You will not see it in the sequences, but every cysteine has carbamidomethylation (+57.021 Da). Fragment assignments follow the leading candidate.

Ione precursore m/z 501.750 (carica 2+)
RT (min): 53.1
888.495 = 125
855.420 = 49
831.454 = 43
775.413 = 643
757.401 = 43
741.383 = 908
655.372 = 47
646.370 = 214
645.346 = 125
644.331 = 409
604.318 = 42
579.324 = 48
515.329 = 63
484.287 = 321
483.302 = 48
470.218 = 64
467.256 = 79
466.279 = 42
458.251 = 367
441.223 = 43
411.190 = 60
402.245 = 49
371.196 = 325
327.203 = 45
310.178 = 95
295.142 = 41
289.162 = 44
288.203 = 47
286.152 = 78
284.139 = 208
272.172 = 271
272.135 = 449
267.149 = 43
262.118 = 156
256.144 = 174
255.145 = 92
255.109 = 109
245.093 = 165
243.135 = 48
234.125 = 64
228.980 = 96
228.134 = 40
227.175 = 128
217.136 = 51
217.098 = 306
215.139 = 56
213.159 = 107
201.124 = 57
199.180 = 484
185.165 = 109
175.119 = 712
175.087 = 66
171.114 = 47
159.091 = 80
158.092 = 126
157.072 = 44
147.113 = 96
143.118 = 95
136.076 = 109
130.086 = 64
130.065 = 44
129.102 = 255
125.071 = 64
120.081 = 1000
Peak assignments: 175.119 y1 +R | 272.172 y2 +P | 458.251 y3 +W | 644.331 y4 +W | 741.383 y5 +P | 371.196 y5²⁺ | 855.420 y6 +N | 262.118 b2 +FN | 158.092 y1-NH3 | 255.145 y2-NH3 | 441.223 y3-NH3 | 245.093 b2-NH3 | 234.125 a2 | 256.144 internal-PW-CO | 284.139 internal-PW | 470.218 internal-PWW | 120.081 immonium F | 159.091 immonium W
Candidate: FNPWWPR
Confidence in the match: high, 99%
Chemical formula: C51H63N13O9
Calculated monoisotopic mass: 1001.4872 Da
Matched intensity: 50%

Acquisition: Conditions of this sample: organism: Metallosphaera javensis; material: whole cells; treatment: none (host monoculture). The proteins had been digested by trypsin. Acquisition details: instrument Orbitrap Exploris 480, fragmentation HCD.